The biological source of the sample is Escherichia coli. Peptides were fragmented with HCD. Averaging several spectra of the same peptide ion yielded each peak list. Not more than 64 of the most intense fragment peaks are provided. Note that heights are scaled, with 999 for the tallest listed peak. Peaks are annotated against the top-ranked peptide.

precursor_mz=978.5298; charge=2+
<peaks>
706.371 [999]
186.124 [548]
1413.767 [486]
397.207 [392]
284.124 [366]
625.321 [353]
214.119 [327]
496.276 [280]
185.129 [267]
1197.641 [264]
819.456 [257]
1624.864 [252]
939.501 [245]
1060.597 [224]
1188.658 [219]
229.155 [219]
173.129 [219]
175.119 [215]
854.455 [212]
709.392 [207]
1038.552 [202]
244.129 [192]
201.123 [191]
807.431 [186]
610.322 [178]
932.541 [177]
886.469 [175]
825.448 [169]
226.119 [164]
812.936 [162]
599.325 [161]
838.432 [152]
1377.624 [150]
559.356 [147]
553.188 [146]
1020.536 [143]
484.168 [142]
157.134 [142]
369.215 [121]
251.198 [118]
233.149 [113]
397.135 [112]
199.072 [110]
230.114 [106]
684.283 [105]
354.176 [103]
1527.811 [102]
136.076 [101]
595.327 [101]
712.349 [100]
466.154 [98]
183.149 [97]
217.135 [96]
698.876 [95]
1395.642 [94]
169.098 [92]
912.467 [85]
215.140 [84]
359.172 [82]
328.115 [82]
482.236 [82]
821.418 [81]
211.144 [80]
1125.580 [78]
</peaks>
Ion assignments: 706.371 y6, 1413.767 y12, 185.129 b2, 819.456 y7, 1624.864 y14, 1060.597 y9, 1188.658 y10, 175.119 y1, 932.541 y8, 886.469 y15++, 812.936 y14++, 157.134 a2, 354.176 int. PQQ, 1527.811 y13, 595.327 int. PQQQL, 698.876 y12-NH3++, 359.172 int. FPN, 482.236 int. PQQQ
Proposed peptide: AIFPNPQQQLLPGMFVR [99%]
Modifications: none
Elemental formula: C91H142N24O22S
Matched intensity: 34%
Cleavages seen: 10 of 16
Order taken from the database: A1-I2, P6-Q7, P12-V16